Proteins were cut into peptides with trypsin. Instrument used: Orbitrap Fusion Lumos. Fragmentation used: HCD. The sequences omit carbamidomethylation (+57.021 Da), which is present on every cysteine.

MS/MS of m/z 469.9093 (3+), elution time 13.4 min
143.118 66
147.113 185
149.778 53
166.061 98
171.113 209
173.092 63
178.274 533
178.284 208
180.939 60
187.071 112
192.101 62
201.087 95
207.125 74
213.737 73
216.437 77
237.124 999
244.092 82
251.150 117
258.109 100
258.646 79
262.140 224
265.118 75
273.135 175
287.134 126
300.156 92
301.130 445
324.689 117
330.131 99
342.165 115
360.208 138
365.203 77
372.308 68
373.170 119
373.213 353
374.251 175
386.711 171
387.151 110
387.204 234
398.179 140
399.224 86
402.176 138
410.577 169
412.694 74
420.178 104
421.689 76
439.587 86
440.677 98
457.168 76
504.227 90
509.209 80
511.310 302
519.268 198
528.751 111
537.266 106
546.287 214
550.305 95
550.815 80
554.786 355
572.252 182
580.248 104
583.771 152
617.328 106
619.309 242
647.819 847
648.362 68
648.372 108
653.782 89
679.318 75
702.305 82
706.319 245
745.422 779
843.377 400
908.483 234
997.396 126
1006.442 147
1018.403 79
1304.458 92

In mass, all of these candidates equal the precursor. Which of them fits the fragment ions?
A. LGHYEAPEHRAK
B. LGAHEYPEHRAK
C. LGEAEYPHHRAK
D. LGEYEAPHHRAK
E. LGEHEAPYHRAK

(C)
Matched b and y ion counts: 6 for A, 6 for B, 14 for C, 12 for D and 8 for E.

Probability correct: 99%
Peak annotations: 143.118 is a2, 147.113 is y1, 171.113 is b2, 258.109 is internal GEA, 300.156 is b3, 324.689 is y5^2+, 330.131 is internal EAE, 365.203 is internal HRA, 373.213 is y6^2+, 374.251 is y3, 387.151 is internal GEAE, 511.310 is y4, 519.268 is y8^2+, 554.786 is y9^2+, 619.309 is y10^2+, 647.819 is y11^2+, 648.372 is y5, 745.422 is y6, 908.483 is y7